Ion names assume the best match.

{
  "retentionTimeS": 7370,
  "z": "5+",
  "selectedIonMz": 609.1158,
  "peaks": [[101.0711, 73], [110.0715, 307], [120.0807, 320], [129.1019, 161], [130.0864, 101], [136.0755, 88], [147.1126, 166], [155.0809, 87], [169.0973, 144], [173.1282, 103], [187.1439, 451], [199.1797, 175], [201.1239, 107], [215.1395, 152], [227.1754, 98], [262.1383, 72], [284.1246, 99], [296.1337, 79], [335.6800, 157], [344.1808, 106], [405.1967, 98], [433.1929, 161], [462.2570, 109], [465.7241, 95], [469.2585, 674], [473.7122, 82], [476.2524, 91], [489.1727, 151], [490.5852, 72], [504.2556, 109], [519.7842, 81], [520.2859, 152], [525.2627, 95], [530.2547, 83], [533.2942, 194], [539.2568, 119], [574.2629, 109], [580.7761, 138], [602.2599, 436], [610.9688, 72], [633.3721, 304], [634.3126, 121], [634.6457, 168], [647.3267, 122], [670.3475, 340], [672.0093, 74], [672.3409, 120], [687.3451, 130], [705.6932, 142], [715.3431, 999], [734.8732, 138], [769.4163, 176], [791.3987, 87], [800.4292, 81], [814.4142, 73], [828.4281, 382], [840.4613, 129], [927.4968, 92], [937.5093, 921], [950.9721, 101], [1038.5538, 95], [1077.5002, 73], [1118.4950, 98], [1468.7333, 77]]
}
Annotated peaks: 715.3431 is b6 | 937.5093 is y9 | 469.2585 is y9++ | 187.1439 is internal-TL-CO | 602.2599 is b5 | 828.4281 is b7 | 670.3475 is y6 | 120.0807 is immonium F | 110.0715 is immonium H | 533.2942 is y5 | 769.4163 is y7 | 199.1797 is a2 | 634.6457 is y18+++ isotope | 147.1126 is y1 | 433.1929 is internal-ASHH | 129.1019 is y1-H2O | 335.6800 is y6++ | 215.1395 is internal-TL | 489.1727 is internal-LSHC[Trioxidation] | 169.0973 is internal-PA | 705.6932 is y20+++ | 734.8732 is y14++ | 687.3451 is a6 | 840.4613 is y8 | 634.3126 is y18+++ | 672.3409 is y19+++ isotope | 462.2570 is y4 | 574.2629 is a5 | 201.1239 is internal-LS | 173.1282 is internal-LS-CO | 950.9721 is y18++ | 130.0864 is y1-NH3 | 284.1246 is internal-PAD | 227.1754 is b2 | 1038.5538 is y10 | 927.4968 is b8 | 791.3987 is b22+++ | 519.7842 is y10++ | 800.4292 is a7 | 296.1337 is internal-ASH | 1468.7333 is y14 | 672.0093 is y19+++ | 262.1383 is y2
What it could be:
- LLSHC[Trioxidation]LLVTLASHHPADFTPAVHASLDK (leaning, 80%)
- other (doubtful, 20%)
Observed mass: 3040.543 Da

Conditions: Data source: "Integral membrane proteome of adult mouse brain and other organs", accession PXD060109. The sample was taken from Mus musculus. Recorded for this sample: genotype: wild type; material: lung; extract: integral membrane fraction (carbonate-extracted); time: adult. Enzymatic digestion was performed using trypsin.